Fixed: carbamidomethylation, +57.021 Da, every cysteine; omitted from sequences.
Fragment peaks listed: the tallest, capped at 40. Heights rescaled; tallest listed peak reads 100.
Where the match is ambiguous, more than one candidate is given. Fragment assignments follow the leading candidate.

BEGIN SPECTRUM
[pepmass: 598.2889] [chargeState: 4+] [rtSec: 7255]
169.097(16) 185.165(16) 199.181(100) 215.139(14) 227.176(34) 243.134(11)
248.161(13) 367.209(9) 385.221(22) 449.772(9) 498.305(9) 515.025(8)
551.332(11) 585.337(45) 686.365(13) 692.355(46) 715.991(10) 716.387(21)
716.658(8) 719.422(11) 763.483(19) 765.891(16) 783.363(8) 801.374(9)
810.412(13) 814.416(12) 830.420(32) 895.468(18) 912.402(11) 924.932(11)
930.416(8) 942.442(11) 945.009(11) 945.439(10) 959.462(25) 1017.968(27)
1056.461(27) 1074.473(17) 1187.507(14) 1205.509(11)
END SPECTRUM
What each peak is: 248.16: y2 +TK, 385.22: y3 +H, 498.31: y4 +I, 585.34: y5 +S, 830.42: y7 +NM, 959.46: y8 +Q(deam), 924.93: y16++, 1017.97: y18++ +GE, 227.18: b2 +LL, 367.21: y3-H2O, 942.44: y8-NH3, 199.18: a2, 215.14: int LE-CO, 243.13: int LE
Call: LLEGEESRLESGMQ(deam)NMSIHTK
Conf.: 90%
Competing matches: LLEGEESRLESGMQN(deam)MSIHTK (confidence 5%)
The peaks do not settle the modification site.
Molecular formula: C98H164N28O37S2
Precursor error: +0.5 ppm
Matched intensity: 50%
Bonds covered: 9 of 20
Protein: Keratin, type II cytoskeletal 8 (Krt8, P11679)
Residues: 400-420
Precursor neutral mass: 2389.126 Da

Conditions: Sample source (organism): Mus musculus. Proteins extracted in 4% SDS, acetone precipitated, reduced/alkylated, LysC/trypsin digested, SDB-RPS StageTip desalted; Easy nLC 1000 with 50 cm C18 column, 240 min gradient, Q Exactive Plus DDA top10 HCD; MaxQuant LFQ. The sample: material: primary hepatocytes; genotype: liver-specific Cluh knockout. The peptides result from digestion with trypsin. Fragmentation: HCD.